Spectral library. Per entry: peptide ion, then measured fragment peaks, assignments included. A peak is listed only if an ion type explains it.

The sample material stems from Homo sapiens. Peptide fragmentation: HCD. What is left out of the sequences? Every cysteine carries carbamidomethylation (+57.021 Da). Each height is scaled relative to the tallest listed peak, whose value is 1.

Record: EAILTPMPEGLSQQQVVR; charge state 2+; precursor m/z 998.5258
173.092=0.041 <a2>
175.119=0.044 <y1>
183.076=0.028 <b2-H2O>
185.128=0.025 <int. AI>
197.128=0.029 <int. LT-H2O>
201.087=0.205 <b2>
201.105=0.039 <int. PM-CO>
215.138=0.096 <int. LT>
227.102=0.028 <int. PE>
227.176=0.027 <int. IL>
229.100=0.048 <int. PM>
274.186=0.027 <y2>
284.123=0.047 <int. PEG>
296.159=0.075 <b3-H2O>
298.210=0.026 <int. AIL>
310.211=0.026 <int. ILT-H2O>
314.170=0.311 <b3>
328.222=0.038 <int. ILT>
397.207=0.100 <int. PEGL>
399.258=0.038 <a4>
409.243=0.026 <b4-H2O>
427.254=0.089 <b4>
500.308=0.045 <a5>
510.291=0.161 <b5-H2O>
528.302=0.101 <b5>
620.834=0.395 <y11++>
629.370=0.032 <y5>
686.354=0.041 <y12++>
734.880=0.170 <y13++>
785.404=0.101 <y14++>
833.437=0.026 <y15-NH3++>
844.461=0.110 <y7>
990.023=0.026 <precursor-NH3++>
1014.565=0.132 <y9>
1143.599=0.029 <y10>
1240.663=0.537 <y11>
1371.700=0.061 <y12>
1451.727=0.025 <y13-NH3>
1468.753=1.000 <y13>
1569.801=0.164 <y14>
1682.878=0.027 <y15>
1683.886=0.034 <y15 M+1>
Confidence: 99%

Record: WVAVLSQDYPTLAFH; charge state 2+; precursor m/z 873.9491
101.072=0.124 <imm Q>
110.071=0.363 <imm H>
120.081=0.393 <imm F>
136.075=0.706 <imm Y>
143.118=0.180 <int. VA-CO>
156.077=0.195 <y1>
159.091=0.679 <imm W>
171.113=0.228 <int. VA>
185.127=0.146 <int. LA>
258.159=0.786 <a2>
286.155=0.637 <b2>
357.191=1.000 <b3>
374.180=0.131 <y3>
456.260=0.196 <b4>
685.363=0.527 <y6>
848.429=0.272 <y7>
963.450=0.271 <y8>
1074.490=0.190 <y9-NH3>
1178.544=0.606 <y10>
1291.630=0.572 <y11>
1461.719=0.248 <y13>
Confidence: 99%

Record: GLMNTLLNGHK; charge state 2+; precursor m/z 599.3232
110.071=0.288 <imm H>
129.102=0.648 <y1-H2O>
143.118=0.854 <a2>
147.112=0.180 <y1>
171.112=0.396 <b2>
246.090=0.139 <int. MN>
284.170=0.148 <y2>
341.192=0.294 <y3>
347.139=0.102 <int. MNT>
382.722=0.156 <y7-H2O++>
448.749=0.108 <y8++>
455.234=0.325 <y4>
505.759=0.159 <y9-NH3++>
514.268=0.159 <y9++>
568.319=0.795 <y5>
681.401=0.952 <y6>
782.457=0.639 <y7>
878.473=0.270 <y8-H2O>
879.468=0.366 <y8-NH3>
896.494=1.000 <y8>
1027.527=0.481 <y9>
Confidence: 99%

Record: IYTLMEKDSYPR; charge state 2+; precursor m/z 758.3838
136.076=0.251 <imm Y>
175.119=0.109 <y1>
249.161=0.557 <a2>
255.148=0.122 <y2-NH3>
277.156=0.843 <b2>
360.192=0.268 <b3-H2O>
378.204=0.547 <b3>
522.271=0.515 <y4>
620.308=0.564 <y10++>
620.812=0.673 <y10++ M+1>
701.839=0.559 <y11++>
765.392=0.288 <y6>
894.432=0.785 <y7>
1025.475=1.000 <y8>
1138.557=0.542 <y9>
1239.610=0.664 <y10>
Confidence: 99%

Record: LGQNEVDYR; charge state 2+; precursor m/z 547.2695
136.077=0.028 <imm Y>
143.119=0.015 <a2>
158.093=0.017 <y1-NH3>
171.114=0.043 <b2>
175.120=0.081 <y1>
186.088=0.030 <int. GQ>
226.083=0.048 <int. NE-H2O>
243.110=0.013 <int. QN>
244.094=0.030 <int. NE>
299.172=0.020 <b3>
300.130=0.012 <int. GQN>
320.173=0.012 <y2-H2O>
321.157=0.041 <y2-NH3>
338.184=1.000 <y2>
343.161=0.013 <int. NEV>
396.190=0.037 <b4-NH3>
435.200=0.010 <y3-H2O>
436.187=0.017 <y3-NH3>
453.211=0.159 <y3>
525.235=0.014 <b5-NH3>
552.280=0.105 <y4>
663.312=0.020 <y5-H2O>
681.324=0.088 <y5>
778.340=0.036 <y6-NH3>
795.367=0.200 <y6>
906.404=0.033 <y7-NH3>
923.426=0.014 <y7>
963.423=0.032 <y8-NH3>
980.448=0.124 <y8>
Confidence: 99%